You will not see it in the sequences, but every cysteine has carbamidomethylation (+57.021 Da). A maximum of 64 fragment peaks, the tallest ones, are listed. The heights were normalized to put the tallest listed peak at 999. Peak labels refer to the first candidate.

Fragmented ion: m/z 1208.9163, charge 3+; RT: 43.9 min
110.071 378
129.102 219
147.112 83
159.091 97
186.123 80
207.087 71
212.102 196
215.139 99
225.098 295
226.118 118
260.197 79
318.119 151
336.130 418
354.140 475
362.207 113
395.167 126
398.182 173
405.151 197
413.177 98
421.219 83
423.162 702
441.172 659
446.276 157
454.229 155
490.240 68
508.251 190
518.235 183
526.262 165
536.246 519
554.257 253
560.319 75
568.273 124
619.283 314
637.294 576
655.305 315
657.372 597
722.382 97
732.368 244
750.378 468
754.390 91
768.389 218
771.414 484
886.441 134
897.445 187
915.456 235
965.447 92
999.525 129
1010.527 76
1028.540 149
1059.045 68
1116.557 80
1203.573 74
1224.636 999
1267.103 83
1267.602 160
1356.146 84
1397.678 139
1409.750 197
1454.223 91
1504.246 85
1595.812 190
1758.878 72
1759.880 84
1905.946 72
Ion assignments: 110.071 is immonium H, 129.102 is y1-H2O, 147.112 is y1, 159.091 is immonium W, 186.123 is GK internal, 207.087 is SH-H2O internal, 212.102 is NP internal, 215.139 is IT internal, 225.098 is SH internal, 226.118 is PQ internal, 260.197 is y2, 336.130 is b3-H2O, 354.140 is b3, 362.207 is TIF internal, 398.182 is PNW internal, 413.177 is a4, 423.162 is b4-H2O, 441.172 is b4, 446.276 is y3, 454.229 is PQLD internal, 526.262 is a5, 536.246 is b5-H2O, 554.257 is b5, 560.319 is y4, 568.273 is PQLDN internal, 637.294 is b6-H2O, 655.305 is b6, 657.372 is y5, 750.378 is b7-H2O, 754.390 is y6-NH3, 768.389 is b7, 771.414 is y6, 886.441 is y7, 897.445 is b8-H2O, 915.456 is b8, 999.525 is y8, 1010.527 is b9-H2O, 1028.540 is b9, 1224.636 is y10, 1409.750 is y12, 1595.812 is y14, 1758.878 is y15, 1759.880 is y15+i, 1905.946 is y16
Hits:
1) ESHSITIFIGEDDKM[Oxidation]FYGEGKPQLDNPNWLK, 0.99
Theoretical neutral mass: 3623.7242 Da; Intensity explained: 81%; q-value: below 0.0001; Neutral mass: 3623.727 Da; Order taken from the database: E1-H3, G10-M15, G18-E19, G20-K21, P22-Q23

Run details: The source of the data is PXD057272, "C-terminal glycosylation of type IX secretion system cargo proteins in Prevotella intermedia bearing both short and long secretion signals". Species of origin: Prevotella intermedia ATCC 25611 = DSM 20706. Sample conditions: strain: ATCC 25611; medium: brain-heart infusion and tryptic soy broth with hemin, vitamin K and cysteine; time: 24 h growth. Digested with trypsin. Mass spectrometer used: Orbitrap Fusion Lumos.